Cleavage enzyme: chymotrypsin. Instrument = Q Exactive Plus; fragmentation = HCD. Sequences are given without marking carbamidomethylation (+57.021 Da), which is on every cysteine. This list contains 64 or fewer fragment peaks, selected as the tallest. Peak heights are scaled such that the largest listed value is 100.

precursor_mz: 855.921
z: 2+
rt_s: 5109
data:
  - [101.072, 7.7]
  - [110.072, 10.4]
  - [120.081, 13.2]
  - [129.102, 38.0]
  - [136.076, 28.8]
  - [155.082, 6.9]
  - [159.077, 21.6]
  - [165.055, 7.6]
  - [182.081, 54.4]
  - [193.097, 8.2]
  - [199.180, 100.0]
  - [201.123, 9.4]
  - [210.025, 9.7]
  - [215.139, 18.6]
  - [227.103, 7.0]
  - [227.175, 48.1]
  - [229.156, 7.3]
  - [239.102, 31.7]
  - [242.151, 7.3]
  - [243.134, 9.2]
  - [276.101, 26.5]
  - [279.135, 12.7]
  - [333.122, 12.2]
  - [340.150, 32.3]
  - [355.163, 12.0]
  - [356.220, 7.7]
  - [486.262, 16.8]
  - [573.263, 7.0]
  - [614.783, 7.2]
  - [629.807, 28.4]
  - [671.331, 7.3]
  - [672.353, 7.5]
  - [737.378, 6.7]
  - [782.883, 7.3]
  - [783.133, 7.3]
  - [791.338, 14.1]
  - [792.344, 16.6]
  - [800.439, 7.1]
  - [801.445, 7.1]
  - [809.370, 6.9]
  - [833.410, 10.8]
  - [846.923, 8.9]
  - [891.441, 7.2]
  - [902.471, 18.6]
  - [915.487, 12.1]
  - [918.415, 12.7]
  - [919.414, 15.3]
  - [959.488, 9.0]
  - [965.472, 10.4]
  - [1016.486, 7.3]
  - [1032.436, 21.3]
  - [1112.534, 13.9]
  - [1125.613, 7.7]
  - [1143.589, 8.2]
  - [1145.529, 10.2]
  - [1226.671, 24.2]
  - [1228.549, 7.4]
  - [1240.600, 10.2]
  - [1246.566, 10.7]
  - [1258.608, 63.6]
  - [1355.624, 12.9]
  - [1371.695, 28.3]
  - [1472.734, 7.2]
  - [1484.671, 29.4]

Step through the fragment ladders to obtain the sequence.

Given a precursor m/z of 855.921 and a charge of 2+, the neutral mass equals 1709.827 Da.

The y series is read from the C-terminus and starts from water plus a proton (19.018):
y1 182.081: +163.063 = Y
y2 239.102: +57.021 = G
y3 340.150: +101.048 = T
y 809.370: +469.220 = residues not identified by this step
y 965.472: +156.102 = R
y 1112.534: +147.062 = F
y 1240.600: +128.066 = Q
y 1355.624: +115.024 = D
y 1484.671: +129.047 = E
Step from the final y ion to the whole peptide (MH+): 226.16 = possibly L/I + L/I

b-ion series, N-terminus onward, starting at 1.007 (a proton):
b2 227.175: +226.168 = possibly L/I + L/I
b3 356.220: +129.045 = E
b 902.471: +546.251 = residues not identified by this step
b 959.488: +57.017 = G
b 1143.589: +184.101 = possibly P + S
b 1258.608: +115.019 = D
b 1371.695: +113.087 = L/I
b 1472.734: +101.039 = T
Delta mass, final b ion to full peptide (MH+ minus water): 220.09 = possibly G + Y

Putting the steps together: <226.168>EDQFRG<184.101>DLTGY. This is not a full sequence. Each L may be isoleucine.

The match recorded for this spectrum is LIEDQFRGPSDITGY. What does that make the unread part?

226.168 = LI (calculated 226.168)
184.101 = PS (calculated 184.085)
Peptide mass: 1709.826 Da (calculated).

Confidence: secure
Matched peaks: 182.081 y(1), 239.102 y(2), 340.150 y(3), 809.370 y(8), 965.472 y(9), 1112.534 y(10), 1240.600 y(11), 1355.624 y(12), 1484.671 y(13), 227.175 b(2), 356.220 b(3), 902.471 b(7), 959.488 b(8), 1143.589 b(10), 1258.608 b(11), 629.807 b(11)^2+, 1371.695 b(12), 1472.734 b(13), 199.180 a(2), 846.923 precursor-H2O^2+, 155.082 internal GP, 159.077 internal TG, 215.139 internal IT, 243.134 internal IE, 101.072 immonium Q, 120.081 immonium F, 136.076 immonium Y